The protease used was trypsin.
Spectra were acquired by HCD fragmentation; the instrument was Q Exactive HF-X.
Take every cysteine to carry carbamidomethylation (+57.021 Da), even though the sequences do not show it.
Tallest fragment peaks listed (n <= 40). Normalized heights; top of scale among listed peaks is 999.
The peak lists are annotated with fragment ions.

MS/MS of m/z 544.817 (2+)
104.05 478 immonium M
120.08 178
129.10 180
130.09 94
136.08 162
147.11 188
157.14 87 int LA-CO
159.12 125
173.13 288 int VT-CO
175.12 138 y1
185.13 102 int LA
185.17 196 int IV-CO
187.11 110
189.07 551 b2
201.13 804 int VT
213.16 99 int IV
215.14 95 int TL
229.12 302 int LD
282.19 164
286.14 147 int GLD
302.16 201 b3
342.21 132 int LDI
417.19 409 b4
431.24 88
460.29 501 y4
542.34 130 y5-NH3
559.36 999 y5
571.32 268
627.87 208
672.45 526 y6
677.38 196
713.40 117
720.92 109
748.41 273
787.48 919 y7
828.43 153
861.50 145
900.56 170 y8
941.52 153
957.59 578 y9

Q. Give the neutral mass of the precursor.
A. By the relation M = (m/z − 1.00728) × 2, M is 1087.619 Da.

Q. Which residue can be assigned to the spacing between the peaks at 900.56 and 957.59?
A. The gap equals 57.03 and corresponds to glycine (G), which has a residue mass of 57.02.

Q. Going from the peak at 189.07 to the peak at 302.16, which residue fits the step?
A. Here the gap is 113.09, a match for leucine or isoleucine (L/I) with its residue mass of 113.08.

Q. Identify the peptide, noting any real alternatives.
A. MGLDIVTLAR
Confidence: 99%
Close rivals: none in contention

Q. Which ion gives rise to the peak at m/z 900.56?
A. The signal at m/z 900.56 is annotated y8: the last 8 residues (LDIVTLAR), charge 1+.

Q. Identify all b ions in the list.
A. b2, b3 and b4.

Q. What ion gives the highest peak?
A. The signal at m/z 559.36 corresponds to y5, namely the last 5 residues (VTLAR), charge 1+.

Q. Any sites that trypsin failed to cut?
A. No, none.